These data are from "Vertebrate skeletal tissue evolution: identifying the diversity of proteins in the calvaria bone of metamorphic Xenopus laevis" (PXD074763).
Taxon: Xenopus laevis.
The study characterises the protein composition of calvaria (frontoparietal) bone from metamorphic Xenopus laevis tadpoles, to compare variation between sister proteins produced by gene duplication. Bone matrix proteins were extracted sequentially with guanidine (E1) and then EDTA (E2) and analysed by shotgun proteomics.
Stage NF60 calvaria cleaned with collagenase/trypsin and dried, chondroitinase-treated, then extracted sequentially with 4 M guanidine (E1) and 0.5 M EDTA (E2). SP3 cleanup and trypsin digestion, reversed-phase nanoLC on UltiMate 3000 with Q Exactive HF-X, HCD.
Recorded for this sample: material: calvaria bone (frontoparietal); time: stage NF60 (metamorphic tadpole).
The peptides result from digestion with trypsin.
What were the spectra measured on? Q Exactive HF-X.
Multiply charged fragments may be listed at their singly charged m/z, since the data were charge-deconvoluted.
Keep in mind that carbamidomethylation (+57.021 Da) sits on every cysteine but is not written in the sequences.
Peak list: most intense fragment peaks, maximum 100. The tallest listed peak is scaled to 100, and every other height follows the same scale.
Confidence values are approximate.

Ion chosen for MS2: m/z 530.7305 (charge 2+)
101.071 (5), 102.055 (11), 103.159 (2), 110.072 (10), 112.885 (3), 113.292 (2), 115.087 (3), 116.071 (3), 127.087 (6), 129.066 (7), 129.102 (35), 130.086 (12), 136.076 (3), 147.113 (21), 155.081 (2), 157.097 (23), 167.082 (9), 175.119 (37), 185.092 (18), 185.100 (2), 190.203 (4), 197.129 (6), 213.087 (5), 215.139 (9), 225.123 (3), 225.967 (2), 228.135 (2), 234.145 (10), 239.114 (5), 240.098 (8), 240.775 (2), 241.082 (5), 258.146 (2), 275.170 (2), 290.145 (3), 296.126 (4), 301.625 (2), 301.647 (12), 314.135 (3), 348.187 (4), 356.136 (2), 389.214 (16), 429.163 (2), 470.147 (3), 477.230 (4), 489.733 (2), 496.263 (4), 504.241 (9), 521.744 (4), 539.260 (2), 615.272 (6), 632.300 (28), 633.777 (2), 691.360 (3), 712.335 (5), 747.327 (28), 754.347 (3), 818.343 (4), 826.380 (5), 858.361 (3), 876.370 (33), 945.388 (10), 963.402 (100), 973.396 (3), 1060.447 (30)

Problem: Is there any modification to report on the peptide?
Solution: No, none to report.

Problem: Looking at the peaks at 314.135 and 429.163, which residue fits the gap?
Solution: gap=115.028; residue=aspartate (D); residue mass=115.027

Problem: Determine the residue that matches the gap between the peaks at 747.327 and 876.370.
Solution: The observed gap, 129.043, agrees with the residue mass of glutamate (E), 129.043.

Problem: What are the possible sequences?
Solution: PSEDQDVDR (99%)

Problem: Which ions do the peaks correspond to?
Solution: [(101.071, "immonium Q"), (102.055, "immonium E"), (157.097, "a(2)"), (167.082, "b(2)-H2O"), (175.119, "y(1)"), (185.092, "b(2)"), (290.145, "y(2)"), (296.126, "b(3)-H2O"), (314.135, "b(3)"), (389.214, "y(3)"), (429.163, "b(4)"), (504.241, "y(4)"), (615.272, "y(5)-NH3"), (632.300, "y(5)"), (747.327, "y(6)"), (858.361, "y(7)-H2O"), (876.370, "y(7)"), (945.388, "y(8)-H2O"), (963.402, "y(8)")]

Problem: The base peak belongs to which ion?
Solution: The ion y(8) accounts for m/z 963.402: the last 8 residues (SEDQDVDR), charge 1+.

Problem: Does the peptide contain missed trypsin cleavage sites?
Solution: None present.

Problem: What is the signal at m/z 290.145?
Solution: The peak at m/z 290.145 comes from y(2), that is, the last 2 residues (DR), charge 1+.